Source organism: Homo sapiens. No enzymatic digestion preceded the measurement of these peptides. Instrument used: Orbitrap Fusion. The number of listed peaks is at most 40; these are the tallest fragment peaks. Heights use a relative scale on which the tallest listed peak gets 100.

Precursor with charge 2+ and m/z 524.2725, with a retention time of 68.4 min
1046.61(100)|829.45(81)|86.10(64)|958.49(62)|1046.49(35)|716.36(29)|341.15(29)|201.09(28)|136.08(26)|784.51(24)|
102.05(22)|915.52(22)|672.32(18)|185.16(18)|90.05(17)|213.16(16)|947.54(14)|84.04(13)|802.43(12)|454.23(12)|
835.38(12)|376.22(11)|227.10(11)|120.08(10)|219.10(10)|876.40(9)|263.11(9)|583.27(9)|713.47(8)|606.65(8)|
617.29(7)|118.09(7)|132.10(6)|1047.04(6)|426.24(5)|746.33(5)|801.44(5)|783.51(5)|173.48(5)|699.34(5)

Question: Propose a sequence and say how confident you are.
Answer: VLYPENIEA (0.99)

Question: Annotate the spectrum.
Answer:
b7+	829.45
imm(L/I)	86.10
b8+	958.49
b6+	716.36
int. PEN	341.15
y2-H2O+	201.09
imm(Y)	136.08
imm(E)	102.05
y6+	672.32
a2+	185.16
y1+	90.05
b2+	213.16
imm(E-H2O)	84.04
int. PENI	454.23
y7+	835.38
b3+	376.22
int. PE	227.10
y2+	219.10
int. PENIE	583.27
b6-NH3+	699.34

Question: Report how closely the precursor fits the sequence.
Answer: The calculated m/z is 524.2715, so the error is +1.9 ppm.

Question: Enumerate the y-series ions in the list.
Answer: y1, y2, y6 and y7.

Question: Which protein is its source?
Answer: Dermatan-sulfate epimerase (DSE, Q9UL01), residues 114 to 122.